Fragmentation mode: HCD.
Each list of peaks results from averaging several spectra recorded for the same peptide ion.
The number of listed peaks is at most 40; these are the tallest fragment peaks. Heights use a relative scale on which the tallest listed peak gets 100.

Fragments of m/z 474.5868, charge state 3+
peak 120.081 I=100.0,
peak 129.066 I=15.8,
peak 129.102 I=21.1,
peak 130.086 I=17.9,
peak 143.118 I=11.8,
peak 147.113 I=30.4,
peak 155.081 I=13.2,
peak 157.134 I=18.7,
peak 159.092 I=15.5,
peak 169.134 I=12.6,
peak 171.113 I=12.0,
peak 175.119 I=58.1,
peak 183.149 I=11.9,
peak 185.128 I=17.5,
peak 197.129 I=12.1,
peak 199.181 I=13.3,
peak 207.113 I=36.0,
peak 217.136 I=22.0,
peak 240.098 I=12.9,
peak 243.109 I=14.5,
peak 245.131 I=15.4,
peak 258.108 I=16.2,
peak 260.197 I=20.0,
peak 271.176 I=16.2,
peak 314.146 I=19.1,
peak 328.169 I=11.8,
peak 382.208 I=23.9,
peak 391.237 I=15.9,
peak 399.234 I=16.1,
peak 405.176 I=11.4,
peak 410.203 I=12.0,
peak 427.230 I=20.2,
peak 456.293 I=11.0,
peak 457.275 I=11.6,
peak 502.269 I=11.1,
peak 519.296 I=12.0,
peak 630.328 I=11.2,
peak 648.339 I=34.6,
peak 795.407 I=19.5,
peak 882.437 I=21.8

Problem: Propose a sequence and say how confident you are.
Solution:
1. IAGQGLSFEQMLK (99%)

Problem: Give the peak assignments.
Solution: 120.081: immonium F, 129.066: AG internal, 129.102: y1-H2O, 130.086: y1-NH3, 143.118: GL-CO internal, 147.113: y1, 157.134: a2, 171.113: GL internal, 185.128: b2, 217.136: ML-CO internal, 240.098: EQ-H2O internal, 243.109: GQG internal, 245.131: ML internal, 258.108: EQ internal, 260.197: y2, 314.146: AGQG internal, 391.237: y3, 399.234: a5, 405.176: FEQ internal, 410.203: b5-NH3, 427.230: b5, 502.269: y4-NH3, 519.296: y4, 630.328: y5-H2O, 648.339: y5, 795.407: y6, 882.437: y7

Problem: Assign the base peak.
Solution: That's immonium F at m/z 120.081, in other words the immonium ion of phenylalanine.

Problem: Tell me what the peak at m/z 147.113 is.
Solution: mz=147.113; ion=y1; description=the last residue (K), charge 1+

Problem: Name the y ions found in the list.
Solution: y1, y2, y3, y4, y5, y6 and y7.